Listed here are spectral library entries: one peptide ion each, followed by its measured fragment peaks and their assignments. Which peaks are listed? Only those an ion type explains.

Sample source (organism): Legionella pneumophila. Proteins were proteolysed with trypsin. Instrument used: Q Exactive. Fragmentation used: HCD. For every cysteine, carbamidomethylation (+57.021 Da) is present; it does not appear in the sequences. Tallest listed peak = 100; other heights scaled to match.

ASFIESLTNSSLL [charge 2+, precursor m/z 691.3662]
(120.081, 100) "Imm-F"
(288.134, 85) "b3-H2O"
(132.102, 55) "y1"
(245.186, 49) "y2"
(306.145, 46) "b3"
(419.229, 23) "b4"
(201.124, 23) "internal-SL"
(391.234, 23) "a4"
(159.077, 20) "b2"
(233.165, 20) "internal-FI-CO"
(173.129, 17) "internal-SL-CO"
(548.272, 17) "b5"
(730.377, 16) "b7-H2O"
(216.098, 13) "internal-TN"
(748.388, 12) "b7"
(617.292, 12) "b6-H2O"
(831.426, 11) "b8-H2O"
(202.082, 11) "internal-NS"
(635.304, 11) "b6"
(261.160, 10) "internal-FI"
(131.082, 9) "a2"
(243.134, 9) "internal-IE"
Assignment confidence: 0.99

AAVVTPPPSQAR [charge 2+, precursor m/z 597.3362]
(752.406, 100) "y7"
(242.150, 38) "b3"
(853.453, 36) "y8"
(376.706, 22) "y7++"
(201.124, 21) "internal-VT"
(173.129, 16) "internal-VT-CO"
(655.353, 15) "y6"
(952.522, 12) "y9"
(341.219, 9) "b4"
(328.180, 8) "y6++"
(183.113, 8) "internal-VT-H2O"
(442.266, 6) "b5"
(143.082, 6) "b2"
(313.224, 6) "a4"
(558.300, 5) "y5"
(175.119, 5) "y1"
Assignment confidence: 0.99

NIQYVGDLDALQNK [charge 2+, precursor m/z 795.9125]
(200.139, 100) "a2"
(973.495, 61) "y9"
(356.193, 54) "b3"
(228.134, 41) "b2"
(1072.564, 35) "y10"
(101.071, 32) "Imm-Q"
(1235.627, 30) "y11"
(573.336, 25) "y5"
(292.129, 23) "internal-QY"
(519.257, 23) "b4"
(502.299, 17) "y4"
(688.363, 16) "y6"
(261.155, 16) "y2"
(801.447, 15) "y7"
(264.134, 15) "internal-QY-CO"
(389.214, 15) "y3"
(372.188, 13) "y3-NH3"
(129.102, 12) "y1-H2O"
(136.076, 12) "Imm-Y"
(242.150, 10) "internal-IQ"
(371.204, 10) "y3-H2O"
(916.474, 10) "y8"
(1346.659, 9) "y12-NH3"
(673.342, 8) "y12-H2O++"
(339.167, 8) "b3-NH3"
(391.197, 8) "internal-QYV"
(147.113, 6) "y1"
Assignment confidence: 0.99

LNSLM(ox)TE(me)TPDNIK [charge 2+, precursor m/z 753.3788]
(586.319, 100) "y5"
(931.474, 97) "y8"
(315.166, 79) "b3"
(228.134, 76) "b2"
(1078.510, 56) "y9"
(297.156, 53) "b3-H2O"
(687.367, 51) "y6"
(1014.511, 40) "y9-CH4SO"
(147.113, 39) "y1"
(173.129, 33) "internal-SL-CO"
(374.239, 26) "y3"
(830.426, 25) "y7"
(201.123, 23) "internal-SL"
(129.102, 23) "y1-H2O"
(1278.626, 23) "y11"
(211.108, 21) "b2-NH3"
(183.113, 18) "internal-SL-H2O"
(913.460, 9) "y8-H2O"
Assignment confidence: 0.90